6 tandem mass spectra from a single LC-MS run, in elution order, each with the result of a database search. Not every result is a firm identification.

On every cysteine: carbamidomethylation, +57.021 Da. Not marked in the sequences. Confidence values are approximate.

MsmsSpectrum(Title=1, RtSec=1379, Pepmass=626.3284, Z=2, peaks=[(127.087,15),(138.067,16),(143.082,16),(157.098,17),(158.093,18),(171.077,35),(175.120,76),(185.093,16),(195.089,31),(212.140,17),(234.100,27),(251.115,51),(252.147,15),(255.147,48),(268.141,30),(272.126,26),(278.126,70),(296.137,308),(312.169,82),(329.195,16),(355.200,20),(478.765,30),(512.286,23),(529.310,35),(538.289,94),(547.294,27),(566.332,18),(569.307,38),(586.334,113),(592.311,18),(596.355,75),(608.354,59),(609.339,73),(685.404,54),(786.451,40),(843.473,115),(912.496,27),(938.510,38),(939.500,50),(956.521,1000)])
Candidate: TGHP(+15.99)GTVGP(+15.99)AGIR
Posterior probability: 75%
Alternatives: none in contention
Peak identities:
175.120	y1
529.310	y5
586.334	y6
685.404	y7
786.451	y8
843.473	y9
956.521	y10
478.765	y10++
547.294	y11++
296.137	b3
158.093	y1-NH3
512.286	y5-NH3
569.307	y6-NH3
938.510	y10-H2O
939.500	y10-NH3
538.289	y11-H2O++
278.126	b3-H2O
268.141	a3
143.082	internal-P(+15.99)G-CO
157.098	internal-VG
171.077	internal-P(+15.99)G
185.093	internal-P(+15.99)A
195.089	internal-GH
251.115	internal-HP(+15.99)
272.126	internal-P(+15.99)GT
355.200	internal-P(+15.99)AGI

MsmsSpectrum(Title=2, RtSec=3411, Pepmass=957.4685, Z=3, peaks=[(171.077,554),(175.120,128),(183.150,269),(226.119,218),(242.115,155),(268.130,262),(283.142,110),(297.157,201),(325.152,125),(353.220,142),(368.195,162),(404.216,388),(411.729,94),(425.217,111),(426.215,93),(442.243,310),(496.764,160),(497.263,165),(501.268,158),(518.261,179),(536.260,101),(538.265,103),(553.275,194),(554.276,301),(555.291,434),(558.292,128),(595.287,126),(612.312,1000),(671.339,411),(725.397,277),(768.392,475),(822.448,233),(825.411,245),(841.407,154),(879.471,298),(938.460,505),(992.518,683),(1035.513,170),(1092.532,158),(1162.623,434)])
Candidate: GEPGPPGPAGFAGPPGADGQPGAKGEPGDAGAK via the M+2 peak
Posterior probability: 50%
Alternatives: none in contention
Peak identities:
518.261	y6
1092.532	b13

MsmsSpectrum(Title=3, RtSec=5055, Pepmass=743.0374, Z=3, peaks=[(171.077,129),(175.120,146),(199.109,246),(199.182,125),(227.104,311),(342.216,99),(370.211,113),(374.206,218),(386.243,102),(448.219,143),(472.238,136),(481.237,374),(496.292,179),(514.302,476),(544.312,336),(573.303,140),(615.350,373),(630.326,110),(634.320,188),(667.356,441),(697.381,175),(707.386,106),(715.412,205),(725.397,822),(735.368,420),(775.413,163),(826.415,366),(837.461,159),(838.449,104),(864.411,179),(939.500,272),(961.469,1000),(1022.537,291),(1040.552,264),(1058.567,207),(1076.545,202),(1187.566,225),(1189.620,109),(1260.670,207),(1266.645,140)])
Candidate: ALLDHFEITPEPETSVTGDR
Posterior probability: 99%
Alternatives: none in contention
PTMs: none; Precursor error: +4.5 ppm; Peptide ends: one end was not made by the enzyme
Peak identities:
175.120	y1
448.219	y4
634.320	y6
735.368	y7
864.411	y8
961.469	y9
481.237	y9++
1187.566	y11
826.415	b7
939.500	b8
1040.552	b9
1266.645	b11
1022.537	b9-H2O
199.109	internal-TP
227.104	internal-PE

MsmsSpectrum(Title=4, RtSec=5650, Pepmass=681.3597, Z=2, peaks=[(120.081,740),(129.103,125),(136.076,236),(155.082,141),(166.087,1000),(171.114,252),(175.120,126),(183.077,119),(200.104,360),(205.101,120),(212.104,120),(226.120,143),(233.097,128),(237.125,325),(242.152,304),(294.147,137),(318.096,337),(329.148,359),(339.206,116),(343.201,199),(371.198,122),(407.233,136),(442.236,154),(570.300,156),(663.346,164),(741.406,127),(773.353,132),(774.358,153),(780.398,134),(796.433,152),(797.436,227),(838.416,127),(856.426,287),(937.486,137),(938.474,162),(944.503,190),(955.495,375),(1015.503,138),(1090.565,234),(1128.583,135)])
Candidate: AQELQQTGVLGAF
Posterior probability: 99%
Alternatives: none in contention
PTMs: none; Precursor error: +4.5 ppm; Peptide ends: one end was not made by the enzyme
Peak identities:
166.087	y1
237.125	y2
294.147	y3
407.233	y4
200.104	b2
329.148	b3
442.236	b4
570.300	b5
856.426	b8
955.495	b9
183.077	b2-NH3
838.416	b8-H2O
937.486	b9-H2O
938.474	b9-NH3
171.114	internal-LG
242.152	internal-LQ
371.198	internal-QEL
120.081	immonium F

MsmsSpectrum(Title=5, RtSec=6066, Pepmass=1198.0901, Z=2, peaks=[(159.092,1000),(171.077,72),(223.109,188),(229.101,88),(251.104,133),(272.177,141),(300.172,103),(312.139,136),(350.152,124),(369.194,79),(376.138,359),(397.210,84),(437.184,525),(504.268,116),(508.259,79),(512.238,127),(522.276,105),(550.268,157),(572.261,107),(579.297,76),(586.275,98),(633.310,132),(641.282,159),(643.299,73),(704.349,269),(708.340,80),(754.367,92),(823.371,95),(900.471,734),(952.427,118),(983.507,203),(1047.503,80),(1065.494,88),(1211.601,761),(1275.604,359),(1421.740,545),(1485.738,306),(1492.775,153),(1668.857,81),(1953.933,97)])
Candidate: SYWLSTTAPLPMM(+15.99)PVAEDEIK
Posterior probability: 85%
Alternatives: SYWLSTTAPLPM(+15.99)MPVAEDEIK (prob. 5%)
The doubt is over which residue is modified.
PTMs: oxidation on M13; Precursor error: +7.1 ppm
Peak identities for the leading candidate:
504.268	y4
633.310	y5
704.349	y6
900.471	y8
1047.503	y9
1275.604	y11
1485.738	y13
251.104	b2
437.184	b3
550.268	b4
983.507	y9-CH4SO
1211.601	y11-CH4SO
1421.740	y13-CH4SO
1492.775	y14-CH4SO
223.109	a2
522.276	a4
229.101	internal-PM
272.177	internal-WL-CO
300.172	internal-WL
350.152	internal-YW
376.138	internal-PMM(+15.99)
397.210	internal-PVAE
512.238	internal-PVAED
572.261	internal-PMM(+15.99)PV
586.275	internal-PLPMM(+15.99)
641.282	internal-PVAEDE
643.299	internal-PMM(+15.99)PVA
159.092	immonium W

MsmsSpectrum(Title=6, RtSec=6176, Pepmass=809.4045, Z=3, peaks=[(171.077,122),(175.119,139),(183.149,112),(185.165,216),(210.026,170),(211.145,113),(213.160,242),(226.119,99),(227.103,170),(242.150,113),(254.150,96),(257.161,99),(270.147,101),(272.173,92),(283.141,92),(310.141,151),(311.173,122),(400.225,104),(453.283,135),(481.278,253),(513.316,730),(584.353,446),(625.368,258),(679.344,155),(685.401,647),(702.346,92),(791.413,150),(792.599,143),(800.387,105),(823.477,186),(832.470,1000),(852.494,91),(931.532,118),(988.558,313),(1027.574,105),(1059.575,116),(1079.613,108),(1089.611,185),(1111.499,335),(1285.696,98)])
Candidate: VLLN(+0.98)DGGYYDPETGVFTAPLAGR
Posterior probability: 80%
Alternatives: none in contention
Peak identities:
175.119	y1
513.316	y5
257.161	y5++
584.353	y6
685.401	y7
832.470	y8
931.532	y9
988.558	y10
1089.611	y11
213.160	b2
1111.499	b10
185.165	a2
183.149	internal-PL-CO
211.145	internal-PL
227.103	internal-PE
242.150	internal-LAG
270.147	internal-TAP

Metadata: This one is from Homo sapiens. Recorded for this sample: material: decellularized lung tissue. Proteolysis was carried out with trypsin. The instrument in this experiment was Orbitrap Fusion Lumos; ions were fragmented by HCD.